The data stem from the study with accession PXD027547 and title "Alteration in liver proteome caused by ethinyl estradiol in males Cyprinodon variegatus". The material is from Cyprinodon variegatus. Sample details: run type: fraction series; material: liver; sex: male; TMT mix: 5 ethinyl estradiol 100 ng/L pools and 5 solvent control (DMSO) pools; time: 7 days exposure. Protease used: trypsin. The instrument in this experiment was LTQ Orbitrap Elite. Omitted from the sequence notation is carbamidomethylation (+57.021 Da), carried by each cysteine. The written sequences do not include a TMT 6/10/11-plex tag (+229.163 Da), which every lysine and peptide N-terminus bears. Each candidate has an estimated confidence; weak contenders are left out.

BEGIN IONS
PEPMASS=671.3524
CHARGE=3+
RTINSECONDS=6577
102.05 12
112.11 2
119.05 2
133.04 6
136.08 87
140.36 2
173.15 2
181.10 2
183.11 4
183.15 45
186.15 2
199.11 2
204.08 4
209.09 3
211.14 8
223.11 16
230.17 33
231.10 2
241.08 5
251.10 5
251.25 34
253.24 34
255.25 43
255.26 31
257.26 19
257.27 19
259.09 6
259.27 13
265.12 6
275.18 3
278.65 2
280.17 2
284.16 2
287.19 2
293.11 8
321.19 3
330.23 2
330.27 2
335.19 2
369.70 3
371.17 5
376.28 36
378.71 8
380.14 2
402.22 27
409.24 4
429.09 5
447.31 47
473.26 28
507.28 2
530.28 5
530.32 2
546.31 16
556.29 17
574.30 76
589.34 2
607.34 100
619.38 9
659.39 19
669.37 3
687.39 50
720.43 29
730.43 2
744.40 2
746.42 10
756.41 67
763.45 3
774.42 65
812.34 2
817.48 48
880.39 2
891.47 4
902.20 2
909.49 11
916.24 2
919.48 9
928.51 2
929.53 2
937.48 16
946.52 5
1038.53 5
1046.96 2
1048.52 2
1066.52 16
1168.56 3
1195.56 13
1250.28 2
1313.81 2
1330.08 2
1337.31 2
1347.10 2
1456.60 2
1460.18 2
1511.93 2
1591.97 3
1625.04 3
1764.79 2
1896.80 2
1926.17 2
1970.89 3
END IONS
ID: GDATLSYEEPICAK
Confidence: 99%
Mods: only the fixed ones | Mass error: +0.8 ppm | Cleavages seen: 13 of 13 | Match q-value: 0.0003 | From protein: EWS RNA-binding protein 1b (A0A3Q2D020) | Position in protein: 372-385 | Organism: Cyprinodon variegatus | Neutral mass: 2011.035 Da
Identified fragments: 102.05 (immonium E), 133.04 (immonium C(cam)), 136.08 (immonium Y), 183.15 (internal PI-CO), 211.14 (internal PI), 223.11 (internal SY-CO), 230.17 (tag ion), 231.10 (internal EE-CO), 241.08 (internal EE-H2O), 251.10 (internal SY), 259.09 (internal EE), 265.12 (internal YE-CO), 287.19 (b(1)), 293.11 (internal YE), 371.17 (internal PIC), 376.28 (y(1)), 380.14 (internal SYE), 402.22 (b(2)), 409.24 (y(5)(2+)), 447.31 (y(2)), 473.26 (b(3)), 546.31 (a(4)), 556.29 (b(4)-H2O), 574.30 (b(4)), 589.34 (y(3)-H2O), 607.34 (y(3)), 659.39 (a(5)), 669.37 (b(5)-H2O), 687.39 (b(5)), 720.43 (y(4)), 746.42 (a(6)), 756.41 (b(6)-H2O), 774.42 (b(6)), 817.48 (y(5)), 909.49 (a(7)), 919.48 (b(7)-H2O), 928.51 (y(6)-H2O), 937.48 (b(7)), 946.52 (y(6)), 1038.53 (a(8)), 1048.52 (b(8)-H2O), 1066.52 (b(8)), 1195.56 (b(9))